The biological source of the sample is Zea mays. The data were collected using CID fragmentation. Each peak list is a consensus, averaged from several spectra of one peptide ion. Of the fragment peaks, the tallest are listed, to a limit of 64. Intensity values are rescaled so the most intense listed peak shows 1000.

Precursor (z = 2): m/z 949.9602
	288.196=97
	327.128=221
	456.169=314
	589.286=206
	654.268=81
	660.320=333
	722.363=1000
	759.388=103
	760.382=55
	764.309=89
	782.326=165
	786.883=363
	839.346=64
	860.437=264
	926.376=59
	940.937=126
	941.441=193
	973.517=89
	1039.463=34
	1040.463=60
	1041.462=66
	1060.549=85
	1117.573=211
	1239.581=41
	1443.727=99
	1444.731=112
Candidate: YYEPTQGSITVAGEDIR
Probability: 0.99
Monoisotopic mass: 1897.9058 Da | Explained intensity: 97%
Peak assignments: 288.20 y2 | 327.13 b2 | 456.17 b3 | 589.29 y5 | 654.27 b5 | 660.32 y6 | 722.36 y14++ | 759.39 y7 | 760.38 y7 13C | 764.31 b6-H2O | 782.33 b6 | 786.88 y15++ | 839.35 b7 | 860.44 y8 | 926.38 b8 | 940.94 p-H2O++ | 941.44 p-NH3++ | 973.52 y9 | 1039.46 b9 | 1060.55 y10 | 1117.57 y11 | 1239.58 b11 | 1443.73 y14 | 1444.73 y14 13C